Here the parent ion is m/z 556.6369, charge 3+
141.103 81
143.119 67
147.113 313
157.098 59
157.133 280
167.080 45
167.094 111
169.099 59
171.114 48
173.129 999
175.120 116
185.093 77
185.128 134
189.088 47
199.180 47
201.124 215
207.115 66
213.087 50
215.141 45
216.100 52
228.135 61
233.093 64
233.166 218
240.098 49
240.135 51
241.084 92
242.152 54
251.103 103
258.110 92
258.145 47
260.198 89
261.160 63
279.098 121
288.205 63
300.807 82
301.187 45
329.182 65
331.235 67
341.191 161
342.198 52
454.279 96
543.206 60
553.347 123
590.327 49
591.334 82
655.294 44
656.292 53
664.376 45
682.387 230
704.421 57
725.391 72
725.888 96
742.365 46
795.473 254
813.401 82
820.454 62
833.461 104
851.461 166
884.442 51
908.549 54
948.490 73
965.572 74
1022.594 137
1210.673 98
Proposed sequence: SIQESTGGIIEVLH[Carbamidomethyl]K, 0.90
Modifications: carbamidomethylation on H14
Elemental formula: C72H122N20O25
Theoretical neutral mass: 1666.8890 Da
Bonds covered: 12 of 14
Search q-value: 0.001
Protein's organism: Rattus norvegicus
Neutral mass: 1666.889 Da
Identified fragments:
- 143.119: internal GI-28
- 147.113: y(1)
- 171.114: internal GI
- 173.129: a(2)
- 189.088: internal ST
- 201.124: b(2)
- 216.100: internal TGG
- 228.135: internal GGI
- 240.098: internal QE-18
- 242.152: internal IQ
- 258.110: internal QE
- 301.187: a(3)
- 329.182: b(3)
- 341.191: y(2)
- 454.279: y(3)
- 553.347: y(4)
- 664.376: y(5)-18
- 682.387: y(5)
- 725.391: y(13)-18^2+
- 725.888: y(13)-17^2+
- 795.473: y(6)
- 908.549: y(7)
- 965.572: y(8)
- 1022.594: y(9)
- 1210.673: y(11)

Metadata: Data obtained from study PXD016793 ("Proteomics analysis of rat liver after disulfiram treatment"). Sample species: Rattus norvegicus. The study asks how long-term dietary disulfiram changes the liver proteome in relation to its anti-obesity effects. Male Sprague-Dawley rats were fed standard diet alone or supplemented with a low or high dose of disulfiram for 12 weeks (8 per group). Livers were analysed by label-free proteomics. The sample: strain: Sprague-Dawley; material: liver; treatment: disulfiram; dose: 100 mg/kg body weight; medium: standard diet; time: 12 weeks. Cleaved with trypsin. Note that the data were acquired on Q Exactive with HCD fragmentation.